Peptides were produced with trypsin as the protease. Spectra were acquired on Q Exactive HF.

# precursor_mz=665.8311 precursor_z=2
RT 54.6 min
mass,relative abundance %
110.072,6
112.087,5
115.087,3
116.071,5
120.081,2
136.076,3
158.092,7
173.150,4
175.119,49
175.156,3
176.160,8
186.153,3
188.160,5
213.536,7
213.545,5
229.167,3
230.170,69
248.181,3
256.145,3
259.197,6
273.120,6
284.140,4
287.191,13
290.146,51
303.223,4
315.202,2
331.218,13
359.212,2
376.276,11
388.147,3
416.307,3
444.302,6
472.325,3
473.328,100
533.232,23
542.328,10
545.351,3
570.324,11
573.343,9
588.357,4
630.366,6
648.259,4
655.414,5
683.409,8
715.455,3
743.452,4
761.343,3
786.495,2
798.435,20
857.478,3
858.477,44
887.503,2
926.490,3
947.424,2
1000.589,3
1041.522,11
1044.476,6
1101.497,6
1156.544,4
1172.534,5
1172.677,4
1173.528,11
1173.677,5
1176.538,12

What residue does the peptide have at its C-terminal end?
Arginine, symbol R.

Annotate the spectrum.
112.09 [imm R-NH3]; 158.09 [y1-NH3+]; 175.12 [y1+]; 230.17 [intact tag]; 259.20 [a1+]; 273.12 [y2-NH3+]; 287.19 [b1+]; 290.15 [y2+]; 388.15 [y3-NH3+]; 533.23 [y4+]; 542.33 [a3+]; 570.32 [b3+]; 648.26 [y5+]; 655.41 [a4+]; 683.41 [b4+]; 761.34 [y6+]; 798.44 [b5+]; 926.49 [b6+]; 947.42 [y7+]; 1041.52 [b7+]; 1044.48 [y8+]; 1156.54 [b8+]

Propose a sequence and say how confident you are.
1. [TMT6plex]-GPWLDQDDR (0.99)
Apparently also in the isolation window: [TMT6plex]-TLEGIDPK[TMT6plex] (2+), giving 376.28 [y1+]; 444.30 [b2+]; 473.33 [y2+]; 573.34 [b3+]; 588.36 [y3+]; 630.37 [b4+]; 743.45 [b5+]; 858.48 [b6+]; 887.50 [y6+]; 1000.59 [y7+]